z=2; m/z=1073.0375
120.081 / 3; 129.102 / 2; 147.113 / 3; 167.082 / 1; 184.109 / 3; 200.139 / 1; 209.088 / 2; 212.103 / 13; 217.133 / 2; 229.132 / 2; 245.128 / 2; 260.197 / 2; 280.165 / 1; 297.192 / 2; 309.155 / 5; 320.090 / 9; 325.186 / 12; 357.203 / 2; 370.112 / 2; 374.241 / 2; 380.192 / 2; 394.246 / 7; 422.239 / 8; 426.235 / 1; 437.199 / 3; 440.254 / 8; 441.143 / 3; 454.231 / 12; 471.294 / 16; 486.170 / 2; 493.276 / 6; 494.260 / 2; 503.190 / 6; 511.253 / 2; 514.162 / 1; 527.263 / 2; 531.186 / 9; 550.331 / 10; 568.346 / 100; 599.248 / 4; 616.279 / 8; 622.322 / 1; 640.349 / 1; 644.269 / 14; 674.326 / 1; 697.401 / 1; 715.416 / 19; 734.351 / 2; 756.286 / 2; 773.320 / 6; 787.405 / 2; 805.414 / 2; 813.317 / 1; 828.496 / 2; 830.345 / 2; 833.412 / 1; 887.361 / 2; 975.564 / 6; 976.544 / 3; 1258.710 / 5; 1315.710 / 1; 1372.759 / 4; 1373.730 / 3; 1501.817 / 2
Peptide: C(+47.98)PAPNLEGGPSVFIFPPNIK
Estimated confidence: 85%
Not ruled out: none
Modifications: trioxidation on C1; Calculated mass: 2144.0612 Da; Precursor error: -0.4 ppm; Cleavages seen: 14 of 19; Observed mass: 2144.060 Da; Residues the ladder does not order: C1-A3, P4-N5, P10-V12
Annotation:
ion	m/z
imm F	120.081
y1-H2O	129.102
y1	147.113
int. PN-CO	184.109
int. PN	212.103
int. FP-CO	217.133
int. FP	245.128
y2	260.197
int. PPN	309.155
b3	320.090
int. PNL	325.186
y3	374.241
int. PAPN	380.192
int. PPNI	422.239
int. PNLE	454.231
y4	471.294
int. PAPNL	493.276
a5	503.190
int. PNLEG	511.253
b5-NH3	514.162
b5	531.186
y5	568.346
a6	616.279
int. PAPNLE	622.322
b6	644.269
y6	715.416
b7-NH3	756.286
b7	773.320
b8-NH3	813.317
y7	828.496
b8	830.345
b9	887.361
y8	975.564
y11	1258.710
y13	1372.759
y14	1501.817

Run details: The origin of the sample is Rattus norvegicus. Sample details: material: primary hippocampal neurons, immunoprecipitate; time: 10 days in vitro. Protease used: trypsin. The peptides were measured on Q Exactive HF-X. These are deconvoluted peaks, so an ion of higher charge, the precursor included, can appear at its 1+ m/z.